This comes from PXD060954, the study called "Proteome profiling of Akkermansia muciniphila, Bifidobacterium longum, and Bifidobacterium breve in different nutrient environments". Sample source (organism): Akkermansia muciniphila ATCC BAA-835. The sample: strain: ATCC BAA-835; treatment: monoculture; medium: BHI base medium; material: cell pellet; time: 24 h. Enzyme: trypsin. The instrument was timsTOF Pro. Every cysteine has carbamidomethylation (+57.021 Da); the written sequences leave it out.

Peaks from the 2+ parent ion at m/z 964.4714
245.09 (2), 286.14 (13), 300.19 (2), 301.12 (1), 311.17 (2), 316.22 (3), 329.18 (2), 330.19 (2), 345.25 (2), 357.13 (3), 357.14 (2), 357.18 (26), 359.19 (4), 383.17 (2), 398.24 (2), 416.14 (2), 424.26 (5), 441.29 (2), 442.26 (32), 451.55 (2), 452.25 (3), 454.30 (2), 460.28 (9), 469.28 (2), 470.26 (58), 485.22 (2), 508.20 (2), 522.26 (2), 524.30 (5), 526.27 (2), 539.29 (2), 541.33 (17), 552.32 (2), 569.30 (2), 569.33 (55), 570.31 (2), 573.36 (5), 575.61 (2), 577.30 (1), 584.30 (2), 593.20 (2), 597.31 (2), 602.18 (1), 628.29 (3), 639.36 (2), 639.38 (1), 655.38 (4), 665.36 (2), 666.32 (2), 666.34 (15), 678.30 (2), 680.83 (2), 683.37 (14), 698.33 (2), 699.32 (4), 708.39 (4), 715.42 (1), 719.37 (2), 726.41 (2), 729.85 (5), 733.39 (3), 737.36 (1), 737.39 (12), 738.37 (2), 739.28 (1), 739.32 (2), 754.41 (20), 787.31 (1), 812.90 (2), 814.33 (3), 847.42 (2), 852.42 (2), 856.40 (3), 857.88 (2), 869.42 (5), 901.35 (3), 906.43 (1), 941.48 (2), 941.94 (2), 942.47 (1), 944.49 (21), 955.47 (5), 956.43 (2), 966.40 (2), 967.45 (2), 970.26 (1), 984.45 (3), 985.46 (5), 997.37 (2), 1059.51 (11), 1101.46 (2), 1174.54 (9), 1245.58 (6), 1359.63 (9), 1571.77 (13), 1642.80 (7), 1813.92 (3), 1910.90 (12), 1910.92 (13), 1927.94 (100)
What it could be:
1) N(deam)GLALVNADDPNCLDVVK: confident
Mods: deamidation on N1; Theoretical neutral mass: 1926.9357 Da; Explained intensity: 76%; Organism: Akkermansia muciniphila; Neutral mass: 1926.928 Da; Stretches of unproven order: N1-L3, V16-K18
Marked peaks:
345.25	y3
460.28	y4
573.36	y5
733.39	y6
847.42	y7
944.49	y8
1059.51	y9
1174.54	y10
1245.58	y11
1359.63	y12
729.85	y13++
1571.77	y14
1642.80	y15
286.14	b3
357.18	b4
470.26	b5
569.33	b6
683.37	b7
754.41	b8
869.42	b9
984.45	b10
442.26	y4-H2O
812.90	y15-H2O++
452.25	b5-H2O
665.36	b7-H2O
666.34	b7-NH3
737.39	b8-NH3
852.42	b9-NH3
967.45	b10-NH3
329.18	a4
541.33	a6
655.38	a7
726.41	a8
955.47	precursor-H2O++
1927.94	precursor
398.24	internal ALVN
416.14	internal NADD